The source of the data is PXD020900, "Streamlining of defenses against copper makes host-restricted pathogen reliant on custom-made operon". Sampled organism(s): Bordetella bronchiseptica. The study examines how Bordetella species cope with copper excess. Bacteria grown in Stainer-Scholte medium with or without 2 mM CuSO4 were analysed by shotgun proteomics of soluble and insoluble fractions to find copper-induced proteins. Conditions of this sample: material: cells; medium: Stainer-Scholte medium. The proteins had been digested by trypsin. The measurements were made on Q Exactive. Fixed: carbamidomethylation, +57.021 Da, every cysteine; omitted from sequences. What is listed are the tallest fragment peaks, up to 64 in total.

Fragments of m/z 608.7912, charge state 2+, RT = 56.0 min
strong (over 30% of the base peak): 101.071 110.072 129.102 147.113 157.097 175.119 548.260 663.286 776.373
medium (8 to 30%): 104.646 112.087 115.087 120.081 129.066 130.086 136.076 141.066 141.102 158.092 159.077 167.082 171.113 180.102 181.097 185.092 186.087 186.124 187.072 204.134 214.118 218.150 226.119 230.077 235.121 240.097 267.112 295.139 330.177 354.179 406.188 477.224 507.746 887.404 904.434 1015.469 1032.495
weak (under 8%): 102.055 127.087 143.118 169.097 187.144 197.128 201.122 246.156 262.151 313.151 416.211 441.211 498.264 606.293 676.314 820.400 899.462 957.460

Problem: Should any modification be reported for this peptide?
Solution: Nope.

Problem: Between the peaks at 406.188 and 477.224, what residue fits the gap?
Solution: Delta = 71.036; match: alanine (A) (residue mass 71.037).

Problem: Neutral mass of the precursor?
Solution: The value is 1215.568 Da, the product of (m/z − 1.00728) and 2.

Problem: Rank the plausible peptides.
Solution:
#1 SPQQLDAACAR (confidence 99%)

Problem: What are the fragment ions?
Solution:
imm. Q	101.071
y5	548.260
y1	175.119
a2	157.097
y7	776.373
y6	663.286
y8	904.434
y1-NH3	158.092
b2	185.092
imm. R-NH3	112.087
y9	1032.495
y3	406.188
y4	477.224
y9-NH3	1015.469
internal PQQ	354.179
y8-NH3	887.404
b2-H2O	167.082
b3-H2O	295.139
y9-H2O^2+	507.746
b3	313.151
b4	441.211
y2	246.156